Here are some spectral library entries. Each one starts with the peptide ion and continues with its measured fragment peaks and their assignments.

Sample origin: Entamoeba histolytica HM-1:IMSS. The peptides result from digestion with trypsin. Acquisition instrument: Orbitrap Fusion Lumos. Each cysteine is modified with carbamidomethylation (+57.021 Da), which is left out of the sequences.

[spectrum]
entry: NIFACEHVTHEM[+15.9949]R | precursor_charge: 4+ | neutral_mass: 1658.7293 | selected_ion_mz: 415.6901
155.082 (6.6)
155.118 (25.0)
157.134 (3.3)
166.086 (2.9)
173.092 (3.0)
173.129 (5.5)
175.119 (11.3) = y1
183.076 (4.4)
183.113 (19.5)
191.118 (30.5)
200.139 (100.0) = a2
201.124 (3.6)
204.080 (4.3)
209.140 (5.1)
215.049 (5.7)
219.113 (9.1)
221.145 (4.5)
228.134 (9.4) = b2
232.075 (7.3)
233.165 (5.4)
237.135 (6.4)
243.134 (3.2)
243.149 (4.8)
244.213 (9.7)
249.098 (4.7)
258.156 (14.3) = y2-CH4SO
260.197 (8.9)
262.632 (4.6) = y4-CH4SO++
267.110 (6.7)
268.165 (5.0)
271.144 (11.5)
285.135 (3.8)
294.631 (3.0) = y4++
300.203 (5.6)
313.156 (7.4) = y5-CH4SO++
316.186 (5.4)
322.154 (10.3) = y2
341.149 (4.7)
344.976 (13.0)
345.155 (2.9) = y5++
345.975 (4.1)
359.836 (3.4)
371.229 (5.5)
373.675 (5.2)
378.499 (3.3)
383.171 (5.7)
384.173 (6.3)
384.508 (7.8)
387.199 (12.6) = y3-CH4SO
389.240 (6.1)
391.176 (21.1)
391.427 (16.5)
394.689 (3.8) = y6++
399.834 (3.4)
403.172 (3.4)
404.181 (3.6)
405.505 (16.3) = y9+++
407.176 (11.6)
407.427 (12.1)
407.853 (15.0)
427.139 (10.2) = CEH internal
429.185 (24.1) = y10+++
431.221 (18.7) = y7-CH4SO++
451.199 (7.9) = y3
456.878 (4.9)
463.219 (24.6) = y7++
470.182 (4.0)
486.737 (9.6)
495.742 (10.2) = y8-CH4SO++
498.176 (4.4) = ACEH internal
500.271 (7.3)
511.232 (2.9)
518.281 (24.1)
518.734 (8.1) = y8-H2O++
519.726 (3.0)
524.258 (8.2) = y4-CH4SO
527.740 (11.4) = y8++
546.327 (2.8)
567.244 (3.4)
567.746 (4.0)
569.251 (4.2)
575.756 (30.8) = y9-CH4SO++
588.255 (6.9) = y4
597.246 (4.0)
598.748 (4.0) = y9-H2O++
602.269 (3.7)
602.362 (3.7)
607.755 (30.7) = y9++
611.276 (27.8) = y10-CH4SO++
625.305 (26.5) = y5-CH4SO
631.365 (10.1)
643.274 (22.9) = y10++
645.244 (3.5)
682.297 (3.2)
684.807 (2.8)
689.303 (16.4) = y5
724.373 (13.3) = y6-CH4SO
788.369 (7.3) = y6
925.433 (3.3) = y7
990.476 (3.2) = y8-CH4SO
How sure: firm

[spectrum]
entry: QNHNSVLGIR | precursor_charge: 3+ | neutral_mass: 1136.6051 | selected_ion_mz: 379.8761
120.081 (32.8)
124.075 (4.3)
129.102 (26.3)
130.065 (4.5)
130.086 (7.0)
131.129 (5.3)
132.081 (4.8)
136.076 (18.8)
141.102 (63.3)
143.118 (12.4)
147.113 (15.2)
156.113 (5.2)
158.092 (9.5) = y1-NH3
159.091 (6.9)
159.113 (6.7)
169.097 (37.2)
169.133 (4.8)
170.060 (12.5)
173.129 (12.2)
175.119 (56.2) = y1
185.056 (15.6)
187.108 (14.8)
187.144 (23.1)
197.129 (4.3)
199.150 (7.8)
199.181 (7.3)
201.124 (6.0)
203.066 (10.9)
215.103 (8.6)
215.140 (4.6)
221.145 (57.5) = y4-NH3++
231.062 (9.2)
244.213 (77.5)
252.109 (4.8)
259.609 (4.6)
260.101 (5.7)
260.197 (4.3)
267.116 (13.7)
268.615 (4.7)
270.145 (6.2)
270.192 (4.9) = y2-H2O
271.176 (5.1) = y2-NH3
273.606 (10.3)
282.120 (16.7) = b5-H2O++
282.611 (5.0) = b5-NH3++
288.203 (4.7) = y2
291.125 (10.1) = b5++
299.110 (16.3)
300.203 (33.7)
300.631 (9.3)
303.214 (6.5)
309.144 (10.3)
310.186 (4.8)
312.662 (5.5)
314.219 (9.4)
317.656 (6.4)
318.149 (8.1)
322.179 (4.9)
326.661 (4.6)
328.199 (6.9) = y3-NH3
335.146 (5.1)
345.224 (71.4) = y3
345.249 (5.0)
363.141 (5.4) = b3-NH3
367.282 (4.8)
370.706 (18.4)
372.188 (4.6)
376.195 (11.9)
397.293 (18.7)
416.297 (4.6)
441.283 (10.5) = y4-NH3
449.189 (4.6)
458.309 (92.5) = y4
469.224 (11.9)
477.182 (17.4) = b4-NH3
486.250 (70.4)
486.298 (6.4)
489.278 (21.4)
517.342 (7.8)
536.224 (4.4)
545.223 (4.9)
546.206 (16.0)
557.377 (7.6) = y5
563.233 (5.0) = b5-H2O
564.217 (18.7) = b5-NH3
574.317 (8.5)
581.243 (8.9) = b5
590.325 (92.7)
593.341 (6.2)
599.332 (34.0)
601.331 (11.0)
643.353 (15.2)
644.410 (6.6) = y6
645.275 (6.1)
656.350 (4.2)
661.362 (100.0)
663.287 (8.9) = b6-NH3
700.381 (40.6)
716.358 (7.4)
758.452 (5.6) = y7
How sure: firm

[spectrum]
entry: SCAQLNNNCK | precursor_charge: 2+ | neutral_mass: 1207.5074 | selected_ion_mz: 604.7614
133.044 (16.6) = immonium C(cam)
140.958 (12.8)
147.001 (14.5)
157.061 (36.0)
159.824 (14.3)
176.577 (16.1)
201.868 (15.5)
204.396 (14.6)
213.034 (24.9)
220.075 (17.7) = a2
222.499 (14.0)
228.098 (71.2)
229.093 (16.3) = NN internal
248.070 (100.0) = b2
258.970 (13.9)
307.143 (18.0) = y2
319.106 (22.6) = b3
325.920 (13.8)
348.578 (14.1)
421.187 (23.1) = y3
518.204 (19.1) = y4-NH3
535.229 (28.3) = y4
542.143 (15.1)
649.274 (54.8) = y5
656.195 (17.1)
687.210 (15.7)
762.354 (56.6) = y6
873.388 (24.7) = y7-NH3
890.410 (19.5) = y7
944.420 (29.9) = y8-NH3
961.451 (76.8) = y8
How sure: firm

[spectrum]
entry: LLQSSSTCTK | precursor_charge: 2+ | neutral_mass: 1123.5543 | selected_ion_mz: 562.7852
129.102 (17.9) = y1-H2O
130.087 (3.6) = y1-NH3
130.481 (2.9)
131.118 (5.6)
145.923 (3.0)
147.113 (6.8) = y1
149.045 (6.5)
167.055 (4.2)
171.076 (5.1)
175.119 (3.5)
184.605 (3.2)
199.181 (100.0) = a2
202.883 (2.9)
216.098 (5.1) = QS internal
226.119 (5.3)
227.175 (26.6) = b2
242.150 (11.8) = LQ internal
244.163 (3.2)
244.213 (9.8)
248.161 (9.9) = y2
262.086 (5.0) = TC internal
276.520 (2.5)
327.132 (3.0)
345.140 (4.4)
355.234 (6.7) = b3
359.028 (3.5)
386.190 (3.9)
392.199 (4.4)
408.192 (12.4) = y3
423.176 (3.4)
431.690 (5.4)
440.696 (44.6) = y8-H2O++
456.174 (3.6)
475.003 (5.7)
488.724 (3.6)
498.751 (3.6)
509.239 (18.7) = y4
520.728 (3.0)
530.246 (9.0)
530.763 (4.7)
545.237 (5.6)
578.257 (3.2) = y5-H2O
595.337 (3.9)
596.270 (23.0) = y5
623.318 (3.6)
629.857 (3.4)
665.292 (4.1) = y6-H2O
683.302 (28.4) = y6
752.323 (6.2) = y7-H2O
770.334 (84.7) = y7
817.405 (4.4)
863.370 (5.8)
880.379 (11.4) = y8-H2O
881.366 (51.0) = y8-NH3
898.392 (57.0) = y8
922.910 (3.0)
1011.475 (10.7) = y9
How sure: firm